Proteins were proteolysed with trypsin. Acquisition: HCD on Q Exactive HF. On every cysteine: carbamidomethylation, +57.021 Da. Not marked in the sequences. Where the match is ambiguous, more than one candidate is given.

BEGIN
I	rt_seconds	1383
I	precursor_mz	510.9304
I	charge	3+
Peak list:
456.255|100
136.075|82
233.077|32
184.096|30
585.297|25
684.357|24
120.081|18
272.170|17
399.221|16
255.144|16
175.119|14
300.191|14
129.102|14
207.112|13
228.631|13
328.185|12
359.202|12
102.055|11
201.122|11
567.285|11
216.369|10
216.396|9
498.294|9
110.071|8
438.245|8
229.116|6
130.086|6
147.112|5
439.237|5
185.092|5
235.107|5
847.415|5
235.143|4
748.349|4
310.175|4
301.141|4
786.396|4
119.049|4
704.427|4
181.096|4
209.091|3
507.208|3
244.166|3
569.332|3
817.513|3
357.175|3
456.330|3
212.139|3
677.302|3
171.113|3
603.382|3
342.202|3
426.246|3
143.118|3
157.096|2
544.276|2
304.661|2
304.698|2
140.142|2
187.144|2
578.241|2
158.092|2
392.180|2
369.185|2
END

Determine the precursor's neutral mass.
1529.769 Da, calculated as (m/z − 1.00728) × 3.

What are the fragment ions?
y1 +R at 175.119 | y2 +P at 272.170 | y3 +S at 359.202 | y4 +P at 456.255 | y4^2 at 228.631 | y5 +E at 585.297 | b2 +K[+100.0160]V at 328.185 | b3 +A at 399.221 | b4 +V at 498.294 | b5 +A at 569.332 | b6 +D at 684.357 | b7 +Y at 847.415 | y1-17 at 158.092 | y2-17 at 255.144 | y4-18 at 438.245 | y5-18 at 567.285 | b2-18 at 310.175 | a1 at 201.122 | a2 at 300.191 | internal-VA-28 at 143.118 | internal-PS-28 at 157.096 | internal-VA at 171.113 | internal-PS at 185.092 | internal-VE at 229.116 | internal-AVAD at 357.175 | internal-YVE at 392.180 | internal-DYVE at 507.208 | immonium E at 102.055 | immonium Y at 136.075

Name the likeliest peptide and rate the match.
K[+100.0160]VAVADYVEPSPR (0.99)

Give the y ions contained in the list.
y1, y2, y3, y4 and y5.

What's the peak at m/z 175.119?
m/z 175.119 is due to y1, that is, the last residue (R), charge 1+.

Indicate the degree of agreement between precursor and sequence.
The calculated m/z comes out at 510.9315, for an error of -2.1 ppm.